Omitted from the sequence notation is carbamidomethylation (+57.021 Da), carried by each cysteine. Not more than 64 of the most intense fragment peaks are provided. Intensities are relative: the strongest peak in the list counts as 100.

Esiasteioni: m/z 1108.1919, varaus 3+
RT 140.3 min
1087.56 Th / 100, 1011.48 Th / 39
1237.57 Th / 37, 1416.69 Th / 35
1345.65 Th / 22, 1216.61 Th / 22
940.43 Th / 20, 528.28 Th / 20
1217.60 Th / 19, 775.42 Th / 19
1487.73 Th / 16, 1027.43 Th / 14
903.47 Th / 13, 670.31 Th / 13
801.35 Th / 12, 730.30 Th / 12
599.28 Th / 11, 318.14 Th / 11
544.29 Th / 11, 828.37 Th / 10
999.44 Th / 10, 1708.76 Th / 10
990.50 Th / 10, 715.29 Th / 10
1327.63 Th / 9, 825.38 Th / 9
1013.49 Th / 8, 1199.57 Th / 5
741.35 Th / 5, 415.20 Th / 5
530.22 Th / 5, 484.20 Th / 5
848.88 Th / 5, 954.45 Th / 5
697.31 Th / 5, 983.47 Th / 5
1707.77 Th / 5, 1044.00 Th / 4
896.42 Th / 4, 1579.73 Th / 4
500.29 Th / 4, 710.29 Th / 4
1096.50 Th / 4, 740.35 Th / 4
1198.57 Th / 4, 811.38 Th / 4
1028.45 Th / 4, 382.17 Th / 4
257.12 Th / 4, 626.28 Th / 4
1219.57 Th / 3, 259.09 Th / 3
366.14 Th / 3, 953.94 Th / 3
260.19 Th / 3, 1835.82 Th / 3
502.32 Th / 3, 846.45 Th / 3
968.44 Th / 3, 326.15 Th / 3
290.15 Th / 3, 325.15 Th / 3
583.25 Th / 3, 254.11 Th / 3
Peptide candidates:
#1 PLPGYPDAEAPEPSSAGAQAAEEPSGAGSEELIK: very high
Mods: none
Precursor error: +0.4 ppm
Matched intensity: 69%
Annotation:
1087.56 Th / 100 = y11, 1011.48 Th / 39 = b10
1237.57 Th / 37 = b12, 1416.69 Th / 35 = y14
1345.65 Th / 22 = y13, 1216.61 Th / 22 = y12
940.43 Th / 20 = b9, 528.28 Th / 20 = b5
1217.60 Th / 19 = ?, 775.42 Th / 19 = y7
1487.73 Th / 16 = y15, 1027.43 Th / 14 = ?
903.47 Th / 13 = y9, 670.31 Th / 13 = ?
801.35 Th / 12 = ?, 730.30 Th / 12 = ?
599.28 Th / 11 = ?, 318.14 Th / 11 = int(PGY)
544.29 Th / 11 = y11++, 828.37 Th / 10 = ?
999.44 Th / 10 = ?, 1708.76 Th / 10 = ?
990.50 Th / 10 = y10, 715.29 Th / 10 = ?
1327.63 Th / 9 = y13-H2O, 825.38 Th / 9 = ?
1013.49 Th / 8 = ?, 1199.57 Th / 5 = y12-NH3
741.35 Th / 5 = ?, 415.20 Th / 5 = int(PGYP)
530.22 Th / 5 = int(PGYPD), 484.20 Th / 5 = int(PDAEA)
848.88 Th / 5 = ?, 954.45 Th / 5 = ?
697.31 Th / 5 = ?, 983.47 Th / 5 = a10
1707.77 Th / 5 = b18, 1044.00 Th / 4 = ?
896.42 Th / 4 = ?, 1579.73 Th / 4 = b16
500.29 Th / 4 = a5, 710.29 Th / 4 = ?
1096.50 Th / 4 = ?, 740.35 Th / 4 = b7
1198.57 Th / 4 = y12-H2O, 811.38 Th / 4 = b8
1028.45 Th / 4 = ?, 382.17 Th / 4 = ?
257.12 Th / 4 = int(GAQ), 626.28 Th / 4 = ?
1219.57 Th / 3 = b12-H2O, 259.09 Th / 3 = int(EE)
366.14 Th / 3 = ?, 953.94 Th / 3 = ?
260.19 Th / 3 = y2, 1835.82 Th / 3 = b19
502.32 Th / 3 = y4, 846.45 Th / 3 = y8
968.44 Th / 3 = ?, 326.15 Th / 3 = ?
290.15 Th / 3 = ?, 325.15 Th / 3 = ?
583.25 Th / 3 = ?, 254.11 Th / 3 = ?

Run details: Material from Homo sapiens was analysed. Experimental condition: material: omental adipose tissue; method: label-free, Q Exactive. Protein digestion was performed with trypsin. Peptide fragmentation: HCD.